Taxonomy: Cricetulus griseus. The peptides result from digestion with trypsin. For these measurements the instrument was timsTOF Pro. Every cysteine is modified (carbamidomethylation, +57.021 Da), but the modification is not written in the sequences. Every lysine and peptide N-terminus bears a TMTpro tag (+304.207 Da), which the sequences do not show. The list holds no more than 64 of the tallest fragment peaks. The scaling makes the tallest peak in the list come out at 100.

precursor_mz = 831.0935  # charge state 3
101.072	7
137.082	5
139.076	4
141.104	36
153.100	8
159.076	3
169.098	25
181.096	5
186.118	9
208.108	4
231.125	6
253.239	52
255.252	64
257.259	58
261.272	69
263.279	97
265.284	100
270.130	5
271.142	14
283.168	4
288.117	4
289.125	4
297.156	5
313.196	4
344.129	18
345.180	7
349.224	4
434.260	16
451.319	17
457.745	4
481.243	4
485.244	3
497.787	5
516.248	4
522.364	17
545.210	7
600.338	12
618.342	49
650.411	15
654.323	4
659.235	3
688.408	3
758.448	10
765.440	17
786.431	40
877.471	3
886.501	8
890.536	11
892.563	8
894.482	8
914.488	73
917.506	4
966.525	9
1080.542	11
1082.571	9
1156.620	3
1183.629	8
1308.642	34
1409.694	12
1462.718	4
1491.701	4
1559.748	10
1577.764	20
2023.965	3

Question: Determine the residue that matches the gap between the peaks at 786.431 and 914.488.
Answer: Observed difference: 128.057. Matching residue: glutamine (Q). Residue mass: 128.059.

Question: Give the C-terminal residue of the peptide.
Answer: Lysine, symbol K.

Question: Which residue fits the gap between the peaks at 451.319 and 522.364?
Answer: Gap 71.045: alanine (A), residue mass 71.037.

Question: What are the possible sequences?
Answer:
  EPSPAQPATPMDAEDQAK (confidence 99%)

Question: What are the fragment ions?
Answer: imm Q at 101.072, int PAQ at 297.156, int PMD at 344.129, b1 at 434.260, y1 at 451.319, int PSPAQ at 481.243, y2 at 522.364, b3-H2O at 600.338, b3 at 618.342, y3 at 650.411, y16 3+ at 654.323, int PMDAED at 659.235, y4 at 765.440, b5 at 786.431, y5-NH3 at 877.471, y5 at 894.482, b6 at 914.488, y7 at 1080.542, b8 at 1082.571, b9 at 1183.629, y9 at 1308.642, y10 at 1409.694, y11-H2O at 1462.718, y12-H2O at 1559.748, y12 at 1577.764